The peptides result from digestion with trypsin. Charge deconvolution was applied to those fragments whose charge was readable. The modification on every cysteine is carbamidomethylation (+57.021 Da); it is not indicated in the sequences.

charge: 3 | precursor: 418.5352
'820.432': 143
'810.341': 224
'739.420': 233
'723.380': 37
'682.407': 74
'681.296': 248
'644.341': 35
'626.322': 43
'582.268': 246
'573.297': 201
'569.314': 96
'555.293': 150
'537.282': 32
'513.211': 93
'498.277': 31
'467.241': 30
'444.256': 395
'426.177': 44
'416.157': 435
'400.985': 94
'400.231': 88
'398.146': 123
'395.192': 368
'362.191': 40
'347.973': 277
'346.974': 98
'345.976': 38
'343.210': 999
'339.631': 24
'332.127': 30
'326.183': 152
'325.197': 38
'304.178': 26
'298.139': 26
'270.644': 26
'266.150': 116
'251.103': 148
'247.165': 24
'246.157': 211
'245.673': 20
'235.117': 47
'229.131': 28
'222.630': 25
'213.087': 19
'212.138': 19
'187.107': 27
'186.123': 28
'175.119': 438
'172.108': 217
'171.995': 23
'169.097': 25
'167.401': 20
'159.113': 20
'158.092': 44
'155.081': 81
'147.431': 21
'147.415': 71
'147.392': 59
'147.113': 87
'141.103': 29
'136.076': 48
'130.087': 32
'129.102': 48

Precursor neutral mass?
1252.584 Da, which is the difference m/z − 1.00728 multiplied by 3.

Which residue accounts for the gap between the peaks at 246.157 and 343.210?
The difference is 97.053, which corresponds to proline (P), residue mass 97.053.

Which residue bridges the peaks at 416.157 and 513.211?
Gap 97.054: proline (P), residue mass 97.053.

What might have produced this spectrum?
#1 DYHPPAETPAR - 99%

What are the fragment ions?
m/z 136.076: imm(Y)
m/z 141.103: PA-28 internal
m/z 158.092: y1-17
m/z 169.097: PA internal
m/z 172.108: y3^2
m/z 175.119: y1
m/z 222.630: y4^2
m/z 229.131: y2-17
m/z 235.117: HP internal
m/z 246.157: y2
m/z 251.103: a2
m/z 266.150: PPA internal
m/z 298.139: PAE internal
m/z 325.197: y3-18
m/z 326.183: y3-17
m/z 343.210: y3
m/z 362.191: y7-18^2
m/z 395.192: PPAE internal
m/z 398.146: b3-18
m/z 416.157: b3
m/z 444.256: y4
m/z 513.211: b4
m/z 555.293: y5-18
m/z 573.297: y5
m/z 626.322: y6-18
m/z 644.341: y6
m/z 681.296: b6
m/z 723.380: y7-18
m/z 810.341: b7
m/z 820.432: y8-18

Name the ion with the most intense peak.
Assignment for m/z 343.210: y3, i.e. the last 3 residues (PAR), charge 1+.

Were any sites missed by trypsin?
The peptide contains none.

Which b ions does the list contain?
b3, b4, b6 and b7.